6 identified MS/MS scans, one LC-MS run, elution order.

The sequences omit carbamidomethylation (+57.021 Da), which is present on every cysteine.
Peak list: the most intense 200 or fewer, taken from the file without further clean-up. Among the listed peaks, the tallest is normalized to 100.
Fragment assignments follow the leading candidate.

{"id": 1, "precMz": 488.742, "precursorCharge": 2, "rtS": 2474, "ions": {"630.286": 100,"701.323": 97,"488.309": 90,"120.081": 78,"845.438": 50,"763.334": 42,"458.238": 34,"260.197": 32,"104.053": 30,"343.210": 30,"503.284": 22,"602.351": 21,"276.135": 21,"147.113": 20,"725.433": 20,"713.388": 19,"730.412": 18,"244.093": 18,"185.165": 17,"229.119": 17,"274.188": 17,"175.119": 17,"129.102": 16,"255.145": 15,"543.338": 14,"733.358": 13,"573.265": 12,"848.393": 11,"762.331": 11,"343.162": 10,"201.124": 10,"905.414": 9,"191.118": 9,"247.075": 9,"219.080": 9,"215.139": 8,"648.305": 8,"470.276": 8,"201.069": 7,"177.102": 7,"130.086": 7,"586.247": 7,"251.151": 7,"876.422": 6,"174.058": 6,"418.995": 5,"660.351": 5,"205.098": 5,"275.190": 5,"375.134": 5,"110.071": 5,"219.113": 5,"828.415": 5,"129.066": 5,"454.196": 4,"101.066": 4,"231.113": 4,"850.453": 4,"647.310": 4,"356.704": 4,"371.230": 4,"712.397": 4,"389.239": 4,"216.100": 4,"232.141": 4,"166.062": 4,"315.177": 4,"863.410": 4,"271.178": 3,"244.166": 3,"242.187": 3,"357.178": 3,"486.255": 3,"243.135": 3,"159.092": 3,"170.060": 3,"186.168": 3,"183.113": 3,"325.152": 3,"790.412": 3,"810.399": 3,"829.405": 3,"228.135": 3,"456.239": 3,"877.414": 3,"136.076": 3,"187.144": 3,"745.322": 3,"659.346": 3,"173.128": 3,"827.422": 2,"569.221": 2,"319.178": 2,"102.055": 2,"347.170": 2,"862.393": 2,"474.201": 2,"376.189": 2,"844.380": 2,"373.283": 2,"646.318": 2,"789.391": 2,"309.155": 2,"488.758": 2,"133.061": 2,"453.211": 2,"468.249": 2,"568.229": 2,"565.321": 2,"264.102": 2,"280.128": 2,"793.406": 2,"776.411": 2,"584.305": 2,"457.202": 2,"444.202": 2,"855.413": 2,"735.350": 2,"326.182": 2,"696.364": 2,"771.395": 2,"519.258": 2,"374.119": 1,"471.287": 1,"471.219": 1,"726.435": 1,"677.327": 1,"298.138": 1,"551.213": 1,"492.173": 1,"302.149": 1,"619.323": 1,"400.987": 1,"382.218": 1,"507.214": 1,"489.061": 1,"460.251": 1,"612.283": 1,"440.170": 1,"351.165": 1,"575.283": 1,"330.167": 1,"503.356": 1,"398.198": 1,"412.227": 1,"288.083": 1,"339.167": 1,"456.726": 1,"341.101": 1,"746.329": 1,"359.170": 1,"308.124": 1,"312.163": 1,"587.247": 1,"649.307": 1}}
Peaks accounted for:
147.11  y1 +K
260.20  y2 +L
389.24  y3 +E
503.28  y4 +N
602.35  y5 +V
730.41  y6 +Q
845.44  y7 +D
247.08  b2 +MD
375.13  b3 +Q
474.20  b4 +V
129.10  y1-H2O
130.09  y1-NH3
242.19  y2-H2O
371.23  y3-H2O
486.26  y4-NH3
712.40  y6-H2O
713.39  y6-NH3
356.70  y6-H2O^2+
827.42  y7-H2O
828.42  y7-NH3
219.08  a2
339.17  internal NEL-H2O
343.16  internal DQV
357.18  internal NEL
457.20  internal DQVN
471.22  internal QVNE
102.06  E immonium
104.05  M immonium
Candidate: MDQVNELK - 99%

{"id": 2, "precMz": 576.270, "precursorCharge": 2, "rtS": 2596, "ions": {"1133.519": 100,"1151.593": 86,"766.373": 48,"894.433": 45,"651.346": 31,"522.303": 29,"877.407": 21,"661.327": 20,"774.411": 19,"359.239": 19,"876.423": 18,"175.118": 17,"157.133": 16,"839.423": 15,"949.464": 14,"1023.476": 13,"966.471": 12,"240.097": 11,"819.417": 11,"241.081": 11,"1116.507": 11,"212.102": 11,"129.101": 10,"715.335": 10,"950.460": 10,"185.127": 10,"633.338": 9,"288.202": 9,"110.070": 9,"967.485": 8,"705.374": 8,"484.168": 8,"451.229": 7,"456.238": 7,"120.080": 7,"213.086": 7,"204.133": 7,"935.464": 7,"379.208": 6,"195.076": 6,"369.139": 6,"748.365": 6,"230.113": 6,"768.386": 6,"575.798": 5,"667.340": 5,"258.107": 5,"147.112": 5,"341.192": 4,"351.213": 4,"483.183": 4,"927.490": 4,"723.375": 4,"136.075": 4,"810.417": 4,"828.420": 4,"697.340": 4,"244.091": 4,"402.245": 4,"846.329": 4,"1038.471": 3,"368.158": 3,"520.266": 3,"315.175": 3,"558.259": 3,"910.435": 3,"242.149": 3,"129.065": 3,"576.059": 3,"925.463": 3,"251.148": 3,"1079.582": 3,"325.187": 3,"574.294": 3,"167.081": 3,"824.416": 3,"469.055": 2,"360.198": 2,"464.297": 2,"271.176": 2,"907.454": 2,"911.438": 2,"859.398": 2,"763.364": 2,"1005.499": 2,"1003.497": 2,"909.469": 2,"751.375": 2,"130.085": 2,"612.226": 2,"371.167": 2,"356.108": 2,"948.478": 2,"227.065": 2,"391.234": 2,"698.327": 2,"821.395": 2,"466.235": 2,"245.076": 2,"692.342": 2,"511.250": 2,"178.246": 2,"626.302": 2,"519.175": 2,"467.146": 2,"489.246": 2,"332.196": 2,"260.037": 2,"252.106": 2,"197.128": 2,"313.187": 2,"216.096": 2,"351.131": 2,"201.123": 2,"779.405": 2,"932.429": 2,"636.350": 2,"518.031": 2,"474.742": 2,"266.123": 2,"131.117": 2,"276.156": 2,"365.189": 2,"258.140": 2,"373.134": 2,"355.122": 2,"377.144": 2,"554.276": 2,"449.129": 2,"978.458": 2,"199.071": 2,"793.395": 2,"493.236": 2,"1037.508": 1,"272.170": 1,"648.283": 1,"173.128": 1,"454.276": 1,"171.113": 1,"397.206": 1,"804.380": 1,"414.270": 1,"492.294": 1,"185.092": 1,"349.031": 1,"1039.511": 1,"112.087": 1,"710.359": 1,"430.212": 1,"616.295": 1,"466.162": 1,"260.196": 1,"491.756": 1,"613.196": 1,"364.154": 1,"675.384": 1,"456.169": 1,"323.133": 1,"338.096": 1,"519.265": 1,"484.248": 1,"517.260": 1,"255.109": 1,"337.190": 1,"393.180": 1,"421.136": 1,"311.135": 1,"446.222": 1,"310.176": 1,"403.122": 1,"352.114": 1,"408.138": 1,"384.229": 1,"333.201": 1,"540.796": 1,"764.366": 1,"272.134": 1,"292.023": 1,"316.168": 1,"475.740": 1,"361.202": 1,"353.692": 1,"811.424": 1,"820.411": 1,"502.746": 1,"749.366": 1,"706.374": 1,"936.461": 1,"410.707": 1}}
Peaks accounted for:
175.12  y1 +R
288.20  y2 +L
359.24  y3 +A
522.30  y4 +Y
651.35  y5 +E
766.37  y6 +D
894.43  y7 +Q
1023.48  y8 +E
258.11  b2 +QE
271.18  y2-NH3
633.34  y5-H2O
748.37  y6-H2O
876.42  y7-H2O
877.41  y7-NH3
240.10  b2-H2O
241.08  b2-NH3
368.16  b3-H2O
369.14  b3-NH3
483.18  b4-H2O
484.17  b4-NH3
612.23  b5-H2O
846.33  b7-H2O
230.11  a2
355.12  internal EQD-H2O
373.13  internal EQD
408.14  internal DEY
112.09  R-NH3 immonium
136.08  Y immonium
749.37  y6-H2O 13C
Candidate: QEQDEYALR - 99%
Probably mixed in: IGAHISGDINR [z=2] - b2 171.11, b3 242.15, b4 379.21, y3 402.25, b5 492.29, y5 574.29, b7 636.35, y6 661.33, b8 751.38, y7 774.41

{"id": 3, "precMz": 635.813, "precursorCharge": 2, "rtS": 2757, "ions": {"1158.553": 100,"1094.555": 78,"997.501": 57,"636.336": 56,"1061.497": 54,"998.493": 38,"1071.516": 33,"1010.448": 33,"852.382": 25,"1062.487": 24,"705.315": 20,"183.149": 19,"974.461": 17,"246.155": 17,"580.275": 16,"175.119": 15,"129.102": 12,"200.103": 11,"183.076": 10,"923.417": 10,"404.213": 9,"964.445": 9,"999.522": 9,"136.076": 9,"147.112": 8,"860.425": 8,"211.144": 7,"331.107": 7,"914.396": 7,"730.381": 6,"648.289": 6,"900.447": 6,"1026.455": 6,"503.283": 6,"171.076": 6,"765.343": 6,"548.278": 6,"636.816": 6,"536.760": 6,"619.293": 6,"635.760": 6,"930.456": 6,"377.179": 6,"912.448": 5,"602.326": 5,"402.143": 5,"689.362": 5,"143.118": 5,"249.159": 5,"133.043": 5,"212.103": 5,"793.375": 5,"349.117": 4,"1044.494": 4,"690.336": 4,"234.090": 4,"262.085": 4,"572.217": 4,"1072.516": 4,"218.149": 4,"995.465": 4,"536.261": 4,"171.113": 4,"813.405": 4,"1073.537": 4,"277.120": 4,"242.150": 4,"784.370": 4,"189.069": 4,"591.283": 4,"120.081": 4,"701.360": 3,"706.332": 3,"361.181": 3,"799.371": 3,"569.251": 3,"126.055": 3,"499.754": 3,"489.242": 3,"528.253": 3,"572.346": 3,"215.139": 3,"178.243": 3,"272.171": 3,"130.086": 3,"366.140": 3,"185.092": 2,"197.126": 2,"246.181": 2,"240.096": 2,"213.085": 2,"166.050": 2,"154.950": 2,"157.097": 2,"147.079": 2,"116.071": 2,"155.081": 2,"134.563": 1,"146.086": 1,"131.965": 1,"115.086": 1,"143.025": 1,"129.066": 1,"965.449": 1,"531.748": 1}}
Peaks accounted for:
147.11  y1 +K
218.15  y2 +A
404.21  y4 +GE
503.28  y5 +V
689.36  y6 +W
860.43  y8 +GN
974.46  y9 +N
1071.52  y10 +P
536.26  y10^2+
200.10  b2 +AQ
129.10  y1-H2O
130.09  y1-NH3
591.28  y11-H2O^2+
183.08  b2-NH3
1072.52  y10 13C
Candidate: AQPNGNWVGEAK - 90%
Probably mixed in: LPPSM[Oxidation]QLENAR [z=2] - y1 175.12, b2 211.14, y2 246.16, y4 489.24, y5 602.33, y6 730.38, b8 912.45, y8 964.45, y9 1061.50, y10 1158.55

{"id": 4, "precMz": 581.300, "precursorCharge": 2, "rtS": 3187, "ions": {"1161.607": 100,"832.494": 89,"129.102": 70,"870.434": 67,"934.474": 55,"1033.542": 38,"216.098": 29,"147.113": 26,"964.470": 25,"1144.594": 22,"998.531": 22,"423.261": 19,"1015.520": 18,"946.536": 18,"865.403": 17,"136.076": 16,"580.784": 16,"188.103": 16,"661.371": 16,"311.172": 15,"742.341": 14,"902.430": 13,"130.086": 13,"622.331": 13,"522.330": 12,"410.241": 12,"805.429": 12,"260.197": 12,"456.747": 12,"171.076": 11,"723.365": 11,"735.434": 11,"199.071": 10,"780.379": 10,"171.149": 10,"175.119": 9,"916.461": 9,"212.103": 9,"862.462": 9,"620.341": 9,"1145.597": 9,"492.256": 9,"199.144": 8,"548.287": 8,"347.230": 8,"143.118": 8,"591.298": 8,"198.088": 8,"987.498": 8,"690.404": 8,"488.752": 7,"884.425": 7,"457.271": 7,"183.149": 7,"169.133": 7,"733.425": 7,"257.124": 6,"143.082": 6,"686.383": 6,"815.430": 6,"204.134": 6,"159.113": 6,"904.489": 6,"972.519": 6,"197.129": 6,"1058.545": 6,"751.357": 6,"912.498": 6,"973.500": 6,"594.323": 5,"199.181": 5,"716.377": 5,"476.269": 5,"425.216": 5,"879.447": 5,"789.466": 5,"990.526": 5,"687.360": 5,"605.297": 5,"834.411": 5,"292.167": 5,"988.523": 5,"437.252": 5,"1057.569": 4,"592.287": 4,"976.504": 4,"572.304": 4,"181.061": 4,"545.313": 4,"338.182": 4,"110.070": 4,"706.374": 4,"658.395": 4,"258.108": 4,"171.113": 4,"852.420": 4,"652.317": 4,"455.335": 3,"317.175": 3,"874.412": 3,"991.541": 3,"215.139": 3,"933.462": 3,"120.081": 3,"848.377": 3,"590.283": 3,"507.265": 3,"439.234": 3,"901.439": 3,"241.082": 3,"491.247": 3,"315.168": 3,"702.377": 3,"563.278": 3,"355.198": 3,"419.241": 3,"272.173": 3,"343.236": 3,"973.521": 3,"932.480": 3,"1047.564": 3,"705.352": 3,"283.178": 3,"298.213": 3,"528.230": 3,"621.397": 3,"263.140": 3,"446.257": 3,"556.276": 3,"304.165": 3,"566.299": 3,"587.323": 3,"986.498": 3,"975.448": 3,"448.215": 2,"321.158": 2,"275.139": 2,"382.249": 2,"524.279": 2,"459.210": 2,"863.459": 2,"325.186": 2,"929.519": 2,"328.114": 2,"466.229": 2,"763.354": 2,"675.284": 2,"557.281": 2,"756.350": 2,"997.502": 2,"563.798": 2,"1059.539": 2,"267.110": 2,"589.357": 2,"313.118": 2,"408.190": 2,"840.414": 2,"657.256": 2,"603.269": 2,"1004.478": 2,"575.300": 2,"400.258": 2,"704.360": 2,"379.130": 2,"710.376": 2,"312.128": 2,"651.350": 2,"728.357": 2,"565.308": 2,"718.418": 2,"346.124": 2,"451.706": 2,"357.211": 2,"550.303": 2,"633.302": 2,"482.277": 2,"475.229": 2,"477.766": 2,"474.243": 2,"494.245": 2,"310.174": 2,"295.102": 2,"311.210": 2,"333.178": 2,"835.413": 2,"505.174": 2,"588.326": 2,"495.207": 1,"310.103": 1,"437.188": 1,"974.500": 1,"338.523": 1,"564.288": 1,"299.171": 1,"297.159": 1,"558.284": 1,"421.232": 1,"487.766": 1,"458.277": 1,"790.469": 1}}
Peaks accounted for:
175.12  y1 +R
419.24  y3 +MI
548.29  y4 +E
661.37  y5 +L
789.47  y6 +K
904.49  y7 +D
1033.54  y8 +E
258.11  b3 +GAE
874.41  b8
987.50  b9 +I
494.25  b9^2+
1015.52  y8-H2O
572.30  prec-H2O^2+
790.47  y6 13C
Candidate: GAEDKLEMIR - 90%
Probably mixed in: AVQEIYGGPVK [z=2] - y1 147.11, b2 171.11, b3 299.17, y3 343.24, y4 400.26, y6 620.34, b6 704.36, y7 733.43, y8 862.46, y9 990.53

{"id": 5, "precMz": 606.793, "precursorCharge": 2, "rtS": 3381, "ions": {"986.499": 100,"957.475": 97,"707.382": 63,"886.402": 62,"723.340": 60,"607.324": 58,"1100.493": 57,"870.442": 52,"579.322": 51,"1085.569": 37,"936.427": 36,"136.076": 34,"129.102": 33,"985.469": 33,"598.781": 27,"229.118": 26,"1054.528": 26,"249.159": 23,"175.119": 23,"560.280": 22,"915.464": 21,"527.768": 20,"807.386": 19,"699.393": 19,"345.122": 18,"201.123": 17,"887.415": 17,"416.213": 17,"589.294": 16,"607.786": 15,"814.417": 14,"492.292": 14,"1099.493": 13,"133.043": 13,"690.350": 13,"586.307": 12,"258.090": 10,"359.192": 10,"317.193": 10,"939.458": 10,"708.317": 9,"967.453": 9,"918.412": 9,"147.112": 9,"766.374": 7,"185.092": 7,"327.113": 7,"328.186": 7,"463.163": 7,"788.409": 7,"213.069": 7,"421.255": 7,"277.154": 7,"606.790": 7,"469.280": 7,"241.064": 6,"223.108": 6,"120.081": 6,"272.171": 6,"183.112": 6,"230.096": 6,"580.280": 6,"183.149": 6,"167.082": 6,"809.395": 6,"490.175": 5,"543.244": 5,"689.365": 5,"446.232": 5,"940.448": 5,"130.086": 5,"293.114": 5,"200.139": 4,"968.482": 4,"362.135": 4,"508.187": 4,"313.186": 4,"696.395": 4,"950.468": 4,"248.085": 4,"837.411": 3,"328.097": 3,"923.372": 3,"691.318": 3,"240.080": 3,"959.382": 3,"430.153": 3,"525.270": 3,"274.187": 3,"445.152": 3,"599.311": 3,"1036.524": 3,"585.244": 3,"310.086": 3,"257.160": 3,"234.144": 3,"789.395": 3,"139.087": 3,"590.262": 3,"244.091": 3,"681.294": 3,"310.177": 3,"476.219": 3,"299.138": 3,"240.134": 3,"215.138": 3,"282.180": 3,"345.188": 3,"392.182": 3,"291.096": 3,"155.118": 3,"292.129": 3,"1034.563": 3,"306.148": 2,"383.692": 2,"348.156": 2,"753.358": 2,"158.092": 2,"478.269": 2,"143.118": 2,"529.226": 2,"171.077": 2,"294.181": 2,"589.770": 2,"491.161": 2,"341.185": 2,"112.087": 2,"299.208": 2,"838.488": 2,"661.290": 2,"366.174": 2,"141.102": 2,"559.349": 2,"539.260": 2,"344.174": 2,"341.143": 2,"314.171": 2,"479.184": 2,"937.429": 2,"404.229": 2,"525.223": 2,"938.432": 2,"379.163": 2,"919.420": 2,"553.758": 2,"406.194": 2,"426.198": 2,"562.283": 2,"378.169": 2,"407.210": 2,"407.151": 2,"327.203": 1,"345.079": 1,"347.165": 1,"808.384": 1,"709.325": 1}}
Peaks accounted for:
147.11  y1 +K
359.19  y3 +PD
416.21  y4 +G
708.32  y6 +EY
807.39  y7 +V
936.43  y8 +E
1099.49  y9 +Y
277.15  b2 +IY
406.19  b3 +E
129.10  y1-H2O
130.09  y1-NH3
341.19  y3-H2O
918.41  y8-H2O
249.16  a2
606.79  prec^2+
136.08  Y immonium
709.33  y6 13C
808.38  y7 13C
919.42  y8-H2O 13C
937.43  y8 13C
938.43  y8 13C2
Candidate: IYEVEYGPDK - 90%
Probably mixed in: KVATDIWQPR [z=2] - y1 175.12, y2 272.17, b3 299.21, y4 586.31, y5 699.39, y6 814.42, y7 915.46, y8 986.50, y9 1085.57

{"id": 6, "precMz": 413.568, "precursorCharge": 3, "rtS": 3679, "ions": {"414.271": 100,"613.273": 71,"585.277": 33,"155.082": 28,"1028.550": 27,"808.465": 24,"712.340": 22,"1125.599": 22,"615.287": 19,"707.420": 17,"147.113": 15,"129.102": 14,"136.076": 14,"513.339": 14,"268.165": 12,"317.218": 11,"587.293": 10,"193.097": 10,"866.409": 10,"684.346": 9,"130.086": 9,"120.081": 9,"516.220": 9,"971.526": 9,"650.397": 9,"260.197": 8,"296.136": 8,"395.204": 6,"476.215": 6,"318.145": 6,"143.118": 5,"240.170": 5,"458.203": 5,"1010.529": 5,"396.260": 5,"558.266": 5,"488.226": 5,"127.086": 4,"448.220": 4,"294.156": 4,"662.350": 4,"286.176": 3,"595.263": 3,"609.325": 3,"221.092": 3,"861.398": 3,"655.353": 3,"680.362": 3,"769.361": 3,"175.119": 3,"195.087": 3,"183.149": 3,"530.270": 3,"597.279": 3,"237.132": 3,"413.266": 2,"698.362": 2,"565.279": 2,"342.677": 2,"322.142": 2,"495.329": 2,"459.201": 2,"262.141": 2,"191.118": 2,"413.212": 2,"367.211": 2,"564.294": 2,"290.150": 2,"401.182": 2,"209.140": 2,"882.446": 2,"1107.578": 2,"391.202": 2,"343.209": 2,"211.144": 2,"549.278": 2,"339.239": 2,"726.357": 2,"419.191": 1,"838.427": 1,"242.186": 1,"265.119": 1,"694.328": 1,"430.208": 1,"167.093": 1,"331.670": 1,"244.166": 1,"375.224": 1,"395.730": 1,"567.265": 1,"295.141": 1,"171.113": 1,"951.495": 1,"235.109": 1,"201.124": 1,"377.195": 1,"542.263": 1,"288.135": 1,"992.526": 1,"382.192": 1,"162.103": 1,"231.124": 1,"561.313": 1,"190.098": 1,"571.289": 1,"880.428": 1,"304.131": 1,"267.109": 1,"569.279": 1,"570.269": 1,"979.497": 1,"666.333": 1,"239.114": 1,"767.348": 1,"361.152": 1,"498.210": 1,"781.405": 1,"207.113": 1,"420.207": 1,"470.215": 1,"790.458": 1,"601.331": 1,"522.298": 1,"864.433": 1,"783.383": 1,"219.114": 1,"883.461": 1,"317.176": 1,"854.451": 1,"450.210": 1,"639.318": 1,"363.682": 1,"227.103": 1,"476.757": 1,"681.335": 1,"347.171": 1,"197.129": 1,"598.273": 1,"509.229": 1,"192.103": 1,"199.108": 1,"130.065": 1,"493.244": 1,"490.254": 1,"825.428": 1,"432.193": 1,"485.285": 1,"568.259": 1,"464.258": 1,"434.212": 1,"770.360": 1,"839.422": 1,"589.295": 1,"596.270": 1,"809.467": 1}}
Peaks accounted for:
147.11  y1 +K
260.20  y2 +L
317.22  y3 +G
513.34  y5 +VP
650.40  y6 +H
707.42  y7 +G
808.47  y8 +T
971.53  y9 +Y
1028.55  y10 +G
1125.60  y11 +P
211.14  b2 +IP
268.17  b3 +G
589.30  b6 +YTG
726.36  b7 +H
363.68  b7^2+
825.43  b8 +V
979.50  b10 +PG
490.25  b10^2+
129.10  y1-H2O
130.09  y1-NH3
242.19  y2-H2O
396.26  y4-H2O
790.46  y8-H2O
395.73  y8-H2O^2+
571.29  b6-H2O
183.15  a2
240.17  a3
698.36  a7
294.16  internal GHV
296.14  internal TGH
304.13  internal GYT-H2O
318.15  internal PGY
322.14  internal GYT
395.20  internal TGHV
419.19  internal PGYT
459.20  internal YTGH
476.22  internal PGYTG
613.27  internal PGYTGH
136.08  Y immonium
809.47  y8 13C
Candidate: IPGYTGHVPGLK - 99%

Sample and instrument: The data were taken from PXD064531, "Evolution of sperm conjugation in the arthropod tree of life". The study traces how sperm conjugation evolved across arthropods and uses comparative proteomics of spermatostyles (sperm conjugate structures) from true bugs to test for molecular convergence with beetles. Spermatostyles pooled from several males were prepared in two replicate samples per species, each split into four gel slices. Recorded for this sample: organism: Cuerna striata; material: spermatostyles (pooled from several males); extract: SDS-PAGE gel slice, in-gel tryptic digest; fraction: gel slice 2. The proteins had been digested by trypsin. Instrument for these spectra: Orbitrap Fusion Lumos.